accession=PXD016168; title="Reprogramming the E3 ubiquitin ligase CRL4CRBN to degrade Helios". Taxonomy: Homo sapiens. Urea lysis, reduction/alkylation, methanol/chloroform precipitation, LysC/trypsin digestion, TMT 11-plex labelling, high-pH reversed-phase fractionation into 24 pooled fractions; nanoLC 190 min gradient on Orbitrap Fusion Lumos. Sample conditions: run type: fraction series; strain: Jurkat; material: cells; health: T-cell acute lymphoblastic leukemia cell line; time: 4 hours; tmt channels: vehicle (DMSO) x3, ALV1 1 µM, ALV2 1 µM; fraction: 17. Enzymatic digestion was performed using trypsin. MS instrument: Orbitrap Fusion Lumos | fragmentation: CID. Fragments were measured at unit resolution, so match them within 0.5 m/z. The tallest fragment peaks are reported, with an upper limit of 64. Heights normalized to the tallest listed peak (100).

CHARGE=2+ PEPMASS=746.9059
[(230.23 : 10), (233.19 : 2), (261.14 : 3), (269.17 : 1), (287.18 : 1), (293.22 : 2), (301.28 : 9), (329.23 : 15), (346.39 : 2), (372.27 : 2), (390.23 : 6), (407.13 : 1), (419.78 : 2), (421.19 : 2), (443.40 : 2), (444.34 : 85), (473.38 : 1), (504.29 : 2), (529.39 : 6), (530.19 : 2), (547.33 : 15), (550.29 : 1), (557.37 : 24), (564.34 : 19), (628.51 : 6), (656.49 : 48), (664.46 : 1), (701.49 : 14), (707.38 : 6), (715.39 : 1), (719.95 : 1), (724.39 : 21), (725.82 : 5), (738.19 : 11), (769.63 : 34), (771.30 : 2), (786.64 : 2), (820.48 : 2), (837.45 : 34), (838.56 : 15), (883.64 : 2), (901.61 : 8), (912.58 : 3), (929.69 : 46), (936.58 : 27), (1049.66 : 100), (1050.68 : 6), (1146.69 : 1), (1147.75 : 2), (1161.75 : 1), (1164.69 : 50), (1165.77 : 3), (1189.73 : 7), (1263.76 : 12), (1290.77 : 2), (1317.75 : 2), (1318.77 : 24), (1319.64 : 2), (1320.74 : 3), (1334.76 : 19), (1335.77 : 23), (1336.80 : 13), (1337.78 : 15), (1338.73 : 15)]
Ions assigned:
- 564.34: y4
- 724.39: y5 +C[+57.0215]
- 837.45: y6 +L
- 936.58: y7 +V
- 1049.66: y8 +L
- 1164.69: y9 +D
- 329.23: b1 +[+229.1629]-V
- 444.34: b2 +D
- 557.37: b3 +L
- 656.49: b4 +V
- 769.63: b5 +L
- 929.69: b6 +C[+57.0215]
- 1189.73: b8 +PY
- 1318.77: b9 +E
- 547.33: y4-NH3
- 707.38: y5-NH3
- 1147.75: y9-NH3
- 912.58: b6-NH3
- 301.28: a1
- 529.39: a3
- 628.51: a4
- 901.61: a6
- 738.19: p-H2O++
- 838.56: y6 M+1
- 1050.68: y8 M+1
- 1165.77: y9 M+1
- 1319.64: b9 M+1
Peptide: [+229.1629]-VDLVLC[+57.0215]PYER - near certain, 99%
Modifications: a TMT 6/10/11-plex tag on the N-terminus and carbamidomethylation on C6
Formula: C64[13C]4H110N15[15N]O19S
Calculated monoisotopic mass: 1491.7958 Da
Error: +0.9 ppm
Explained intensity: 78%
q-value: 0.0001
Species: Homo sapiens
Observed mass: 1491.797 Da
Order taken from the database: P7-Y8